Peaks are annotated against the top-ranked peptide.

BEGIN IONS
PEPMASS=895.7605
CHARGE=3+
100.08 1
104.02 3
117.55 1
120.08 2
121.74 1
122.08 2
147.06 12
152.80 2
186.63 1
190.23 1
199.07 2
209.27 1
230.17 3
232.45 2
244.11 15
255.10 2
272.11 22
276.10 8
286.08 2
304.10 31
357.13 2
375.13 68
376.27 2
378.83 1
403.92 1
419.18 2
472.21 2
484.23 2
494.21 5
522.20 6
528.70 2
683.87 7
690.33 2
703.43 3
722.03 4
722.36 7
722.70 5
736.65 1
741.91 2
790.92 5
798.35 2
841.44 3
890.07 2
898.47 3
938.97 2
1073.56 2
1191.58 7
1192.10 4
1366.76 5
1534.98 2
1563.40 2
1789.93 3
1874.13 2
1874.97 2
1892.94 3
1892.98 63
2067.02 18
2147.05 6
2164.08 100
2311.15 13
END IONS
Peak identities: 376.27 -> y1; 1366.76 -> y9; 683.87 -> y9(2+); 790.92 -> y11(2+); 841.44 -> y12(2+); 898.47 -> y13(2+); 1892.98 -> y14; 2067.02 -> y15; 2164.08 -> y16; 2311.15 -> y17; 1191.58 -> y18(2+); 304.10 -> b2; 375.13 -> b3; 522.20 -> b4; 1874.97 -> y14-18; 2147.05 -> y16-17; 286.08 -> b2-18; 357.13 -> b3-18; 147.06 -> a1; 276.10 -> a2; 494.21 -> a4; 890.07 -> precursor-17(3+); 244.11 -> int PC(+71.04)-28; 272.11 -> int PC(+71.04); 120.08 -> imm F; 230.17 -> intact tag
Suggested sequence: C(+71.04)EAFPC(+71.04)PNTVDC(+71.04)FVSRPTEK(+229.16)
Estimated confidence: confident
PTMs: propionamide on C1, propionamide on C6, propionamide on C12 and a TMT 6/10/11-plex tag on K20; Molecular formula: C113[13C]4H182N29[15N]O36S3; Mass error: -0.1 ppm; Matched intensity: 84%; Cleavages seen: 10 of 19; Source protein: Gap junction beta-1 protein (Gjb1, P28230); Location: 168-187; Organism: Mus musculus; Residues whose order the peaks leave open: C1-E2, V10-D11, C12-E19

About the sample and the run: Material from Mus musculus was analysed. Experimental condition: material: brain myelin; mixed conditions: wild type and FA2H knockout at 6, 13 and 17 months. Protease for the digest: trypsin. Instrument = LTQ Orbitrap Velos. Fragment m/z values are singly charged equivalents where a charge could be assigned, and as recorded otherwise.